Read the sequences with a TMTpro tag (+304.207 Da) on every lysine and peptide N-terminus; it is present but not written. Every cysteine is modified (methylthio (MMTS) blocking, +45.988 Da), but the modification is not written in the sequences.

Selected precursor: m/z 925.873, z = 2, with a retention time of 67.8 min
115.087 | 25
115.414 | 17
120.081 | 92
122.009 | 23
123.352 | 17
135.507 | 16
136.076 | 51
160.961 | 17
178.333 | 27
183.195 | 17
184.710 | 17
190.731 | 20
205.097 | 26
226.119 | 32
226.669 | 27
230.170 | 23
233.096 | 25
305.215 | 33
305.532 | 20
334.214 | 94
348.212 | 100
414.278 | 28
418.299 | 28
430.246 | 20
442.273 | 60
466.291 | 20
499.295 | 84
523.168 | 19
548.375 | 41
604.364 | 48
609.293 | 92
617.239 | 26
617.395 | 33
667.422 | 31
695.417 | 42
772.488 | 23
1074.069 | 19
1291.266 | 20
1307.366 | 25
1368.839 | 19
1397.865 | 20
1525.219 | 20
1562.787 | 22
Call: HGPVYEDDCFGCL [tentative]
Annotated peaks: {"b1 +H": 442.273, "b2 +G": 499.295, "b4 +PV": 695.417, "b8 2+": 609.293, "a1": 414.278, "a4": 667.422, "internal YEDD": 523.168, "F immonium": 120.081, "Y immonium": 136.076, "intact tag": 305.215}

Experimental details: The analysed material came from Homo sapiens. The sample: strain: LNCaP; material: nuclear lysate. Digestion: trypsin. How were the spectra acquired? On Orbitrap Exploris 480, using HCD.